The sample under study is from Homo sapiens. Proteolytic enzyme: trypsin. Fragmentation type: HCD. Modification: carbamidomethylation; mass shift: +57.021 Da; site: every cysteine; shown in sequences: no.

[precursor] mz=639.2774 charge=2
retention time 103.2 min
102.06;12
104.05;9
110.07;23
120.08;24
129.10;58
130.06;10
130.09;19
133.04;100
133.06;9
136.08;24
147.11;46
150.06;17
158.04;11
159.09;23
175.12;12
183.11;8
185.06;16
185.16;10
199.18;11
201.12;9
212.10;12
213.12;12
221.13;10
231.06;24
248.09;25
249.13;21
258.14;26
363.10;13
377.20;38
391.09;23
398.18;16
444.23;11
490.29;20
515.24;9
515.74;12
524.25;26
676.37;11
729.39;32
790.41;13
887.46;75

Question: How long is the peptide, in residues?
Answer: A total of 10 residues.

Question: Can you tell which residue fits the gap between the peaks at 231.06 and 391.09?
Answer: The distance between the peaks is 160.03, which fits the residue mass of cysteine (C) with carbamidomethylation, 160.03.

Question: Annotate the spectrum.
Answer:
- 102.06: immonium E
- 129.10: y1-H2O
- 130.09: y1-NH3
- 133.04: immonium C(cam)
- 147.11: y1
- 159.09: immonium W
- 212.10: internal PN
- 231.06: b2
- 258.14: y2-H2O
- 363.10: a3
- 377.20: y3
- 391.09: b3
- 398.18: internal PNW
- 444.23: y7^2
- 490.29: y4
- 515.24: y8-H2O^2
- 515.74: y8-H2O^2+i
- 524.25: y8^2
- 676.37: y5
- 790.41: y6
- 887.46: y7

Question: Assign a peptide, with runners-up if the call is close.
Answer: N[+0.9840]DCPNWITEK
Confidence: firm

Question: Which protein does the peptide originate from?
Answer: Protein SCAF11 (SCAF11, Q99590), residues 1018 to 1027.

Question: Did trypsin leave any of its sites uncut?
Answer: None present.

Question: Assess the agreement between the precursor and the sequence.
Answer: theoretical_mz=639.2770; error=+0.7 ppm.